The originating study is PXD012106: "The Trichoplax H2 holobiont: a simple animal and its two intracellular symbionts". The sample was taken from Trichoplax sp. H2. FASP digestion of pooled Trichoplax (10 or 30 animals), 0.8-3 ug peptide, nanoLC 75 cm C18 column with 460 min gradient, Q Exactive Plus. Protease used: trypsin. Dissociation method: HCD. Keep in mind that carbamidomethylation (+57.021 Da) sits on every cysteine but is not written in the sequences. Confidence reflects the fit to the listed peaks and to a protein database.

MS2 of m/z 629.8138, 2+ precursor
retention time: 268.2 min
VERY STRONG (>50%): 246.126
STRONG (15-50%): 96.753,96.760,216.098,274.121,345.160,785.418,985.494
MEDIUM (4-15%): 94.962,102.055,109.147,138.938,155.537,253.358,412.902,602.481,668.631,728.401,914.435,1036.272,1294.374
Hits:
1. CIAEGPGLQSAR - very likely
Elemental formula: C51H87N17O18S | Error: -0.4 ppm | Matched intensity: 59% | Backbone bonds with an ion: 4 of 11 | Protein: Calponin-homology (CH) domain-containing protein (TRIADDRAFT_62084, B3SCS9) | Protein positions: 3748-3759 | Measured neutral mass: 1257.613 Da | Order not fixed by the main ion series: C1-I2, P6-R12
Fragment assignments: 102.055 = immonium E | 216.098 = internal-QS | 246.126 = a2+ | 274.121 = b2+ | 345.160 = b3+ | 728.401 = y7+ | 785.418 = y8+ | 985.494 = y10+